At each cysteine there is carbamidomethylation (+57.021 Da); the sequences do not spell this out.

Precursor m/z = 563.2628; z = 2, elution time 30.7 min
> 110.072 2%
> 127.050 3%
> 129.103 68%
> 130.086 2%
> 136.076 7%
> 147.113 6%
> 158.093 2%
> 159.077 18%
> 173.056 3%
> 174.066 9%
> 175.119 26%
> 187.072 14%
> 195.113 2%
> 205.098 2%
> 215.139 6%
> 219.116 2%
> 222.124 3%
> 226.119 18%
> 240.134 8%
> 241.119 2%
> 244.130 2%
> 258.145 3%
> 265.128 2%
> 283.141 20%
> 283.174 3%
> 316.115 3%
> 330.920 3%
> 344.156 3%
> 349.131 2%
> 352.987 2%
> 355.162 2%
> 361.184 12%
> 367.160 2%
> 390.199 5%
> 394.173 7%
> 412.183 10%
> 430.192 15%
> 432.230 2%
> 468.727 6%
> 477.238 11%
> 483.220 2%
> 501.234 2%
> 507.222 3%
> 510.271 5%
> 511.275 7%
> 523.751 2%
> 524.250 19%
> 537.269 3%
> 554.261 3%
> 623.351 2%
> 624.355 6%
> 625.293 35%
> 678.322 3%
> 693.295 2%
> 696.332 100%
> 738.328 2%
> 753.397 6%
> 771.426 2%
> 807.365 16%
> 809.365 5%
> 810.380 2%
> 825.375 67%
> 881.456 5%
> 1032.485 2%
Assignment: GDKEATYGER (99%)
Molecular formula: C46H72N14O19
Bonds covered: 7 of 9
Protein match: Ribonucleoside-diphosphate reductase subunit M2 (RRM2, P31350)
Protein positions: 215-224
Precursor neutral mass: 1124.511 Da
Order taken from the database: G1-D2, G8-E9
Explained peaks: 696.332 y6; 825.375 y7; 625.293 y5; 175.119 y1; 283.141 b3-H2O; 524.250 y4; 159.077 int. GE-CO; 807.365 y7-H2O; 430.192 b4; 187.072 int. GE; 361.184 y3; 477.238 y8++; 412.183 b4-H2O; 240.134 int. KE-H2O; 136.076 immonium Y; 468.727 y8-NH3++; 344.156 y3-NH3; 507.222 y4-NH3; 258.145 int. KE; 554.261 parent-H2O++; 678.322 y6-H2O; 173.056 b2; 501.234 b5; 158.093 y1-NH3; 483.220 b5-H2O; 244.130 int. DK

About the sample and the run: The sample is from Homo sapiens. Fragmentation: HCD.